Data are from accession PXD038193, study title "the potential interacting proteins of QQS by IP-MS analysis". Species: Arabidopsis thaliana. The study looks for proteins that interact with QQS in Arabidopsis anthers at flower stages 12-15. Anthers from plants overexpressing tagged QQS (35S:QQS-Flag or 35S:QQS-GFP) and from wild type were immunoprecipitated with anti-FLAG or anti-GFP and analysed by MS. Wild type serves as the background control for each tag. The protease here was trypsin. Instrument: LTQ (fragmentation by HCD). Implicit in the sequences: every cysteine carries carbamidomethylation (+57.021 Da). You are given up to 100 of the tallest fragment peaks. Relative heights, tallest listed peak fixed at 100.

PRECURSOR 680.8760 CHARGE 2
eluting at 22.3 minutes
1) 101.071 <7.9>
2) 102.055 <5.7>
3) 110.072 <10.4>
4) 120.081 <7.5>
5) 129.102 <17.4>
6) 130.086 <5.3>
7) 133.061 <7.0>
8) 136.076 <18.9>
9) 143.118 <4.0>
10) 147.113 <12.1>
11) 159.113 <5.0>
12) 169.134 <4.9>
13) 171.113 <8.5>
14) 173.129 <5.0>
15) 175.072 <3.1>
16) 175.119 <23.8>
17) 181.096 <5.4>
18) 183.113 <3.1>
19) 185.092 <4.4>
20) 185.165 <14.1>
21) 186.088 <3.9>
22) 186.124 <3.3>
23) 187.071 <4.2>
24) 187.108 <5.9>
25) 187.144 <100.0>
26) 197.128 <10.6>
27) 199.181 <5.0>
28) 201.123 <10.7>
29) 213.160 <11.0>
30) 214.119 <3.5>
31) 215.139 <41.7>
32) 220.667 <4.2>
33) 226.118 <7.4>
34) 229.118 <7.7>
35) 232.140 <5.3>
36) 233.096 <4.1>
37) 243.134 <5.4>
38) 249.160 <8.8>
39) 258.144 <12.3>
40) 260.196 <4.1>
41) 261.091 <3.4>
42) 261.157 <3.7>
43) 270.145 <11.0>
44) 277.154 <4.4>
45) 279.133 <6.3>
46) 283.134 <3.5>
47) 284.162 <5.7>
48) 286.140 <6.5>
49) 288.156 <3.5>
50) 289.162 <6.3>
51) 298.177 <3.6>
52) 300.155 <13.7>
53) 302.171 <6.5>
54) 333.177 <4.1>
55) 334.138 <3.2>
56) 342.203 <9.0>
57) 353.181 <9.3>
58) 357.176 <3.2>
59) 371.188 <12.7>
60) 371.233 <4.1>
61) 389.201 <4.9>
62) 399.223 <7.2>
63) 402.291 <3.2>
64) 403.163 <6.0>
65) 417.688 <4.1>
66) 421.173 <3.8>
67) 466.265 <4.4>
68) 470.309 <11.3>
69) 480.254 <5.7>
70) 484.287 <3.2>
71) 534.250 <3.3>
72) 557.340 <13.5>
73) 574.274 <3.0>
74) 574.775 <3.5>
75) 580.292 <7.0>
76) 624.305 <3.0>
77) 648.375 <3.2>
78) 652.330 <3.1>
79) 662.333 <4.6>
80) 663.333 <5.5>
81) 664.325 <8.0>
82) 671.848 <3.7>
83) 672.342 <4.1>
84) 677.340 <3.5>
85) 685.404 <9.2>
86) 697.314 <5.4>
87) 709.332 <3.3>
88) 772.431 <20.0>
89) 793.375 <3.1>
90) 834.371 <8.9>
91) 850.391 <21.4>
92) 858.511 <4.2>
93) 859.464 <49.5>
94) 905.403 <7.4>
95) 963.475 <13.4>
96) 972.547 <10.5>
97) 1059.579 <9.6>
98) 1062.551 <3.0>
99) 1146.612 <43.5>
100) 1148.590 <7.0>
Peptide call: TISSLSSQSPVVR
Conf.: 0.99
Modifications: none
Measured neutral mass: 1359.737 Da
Specificity: one end was not made by the enzyme
Residues whose order the peaks leave open: T1-I2, P10-V12
Assigned peaks: 101.071 imm. Q, 173.129 int IS-CO, 175.072 int SS, 175.119 y1, 183.113 int IS-H2O, 185.092 int SP, 187.144 a2, 197.128 b2-H2O, 201.123 int IS, 215.139 b2, 270.145 int ISS-H2O, 284.162 b3-H2O, 288.156 int ISS, 302.171 b3, 389.201 b4, 470.309 y4, 557.340 y5, 685.404 y6, 772.431 y7, 859.464 y8, 972.547 y9, 1059.579 y10, 1146.612 y11